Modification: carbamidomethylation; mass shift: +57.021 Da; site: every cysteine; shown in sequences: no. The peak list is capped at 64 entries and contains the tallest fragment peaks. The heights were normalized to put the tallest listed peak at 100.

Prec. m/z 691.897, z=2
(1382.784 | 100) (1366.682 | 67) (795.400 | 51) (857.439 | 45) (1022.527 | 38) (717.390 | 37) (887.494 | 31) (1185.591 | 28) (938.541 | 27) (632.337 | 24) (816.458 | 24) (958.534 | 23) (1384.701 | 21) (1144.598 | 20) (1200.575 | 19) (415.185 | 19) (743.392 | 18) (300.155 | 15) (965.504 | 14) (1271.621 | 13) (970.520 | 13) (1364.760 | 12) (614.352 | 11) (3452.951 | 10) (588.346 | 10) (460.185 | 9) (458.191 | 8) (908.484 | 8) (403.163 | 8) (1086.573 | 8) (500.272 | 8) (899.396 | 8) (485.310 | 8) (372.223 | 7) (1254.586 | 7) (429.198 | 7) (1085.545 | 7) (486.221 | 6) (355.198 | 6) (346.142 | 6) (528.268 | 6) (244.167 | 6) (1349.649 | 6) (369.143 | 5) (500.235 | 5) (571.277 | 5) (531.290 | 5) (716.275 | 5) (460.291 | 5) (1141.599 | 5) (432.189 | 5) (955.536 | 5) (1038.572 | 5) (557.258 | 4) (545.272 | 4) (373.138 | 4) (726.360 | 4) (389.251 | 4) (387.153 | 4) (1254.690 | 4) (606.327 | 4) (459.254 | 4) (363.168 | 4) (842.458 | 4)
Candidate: KLADIVHFNPTK
Est. probability: 90%
Lower-ranked matches: none
Molecular formula: C64H103N17O17 | Monoisotopic mass: 1381.7718 Da | Intensity explained: 17% | Observed mass: 1381.779 Da | Stretches of unproven order: A3-D4, P10-K12
Assignments: 1382.784 = parent+, 743.392 = y(6)+, 1141.599 = y(10)+, 955.536 = y(8)+, 1038.572 = b(9)+, 726.360 = y(6)-NH3+, 1254.690 = y(11)+, 606.327 = y(5)+, 459.254 = y(4)+, 842.458 = y(7)+

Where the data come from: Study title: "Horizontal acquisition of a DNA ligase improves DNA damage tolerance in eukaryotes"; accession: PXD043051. The sample under study is from Adineta vaga. Sample details: material: whole animal soluble protein extract. Digestion enzyme: trypsin. The mass spectrometer used for acquisition was timsTOF Pro.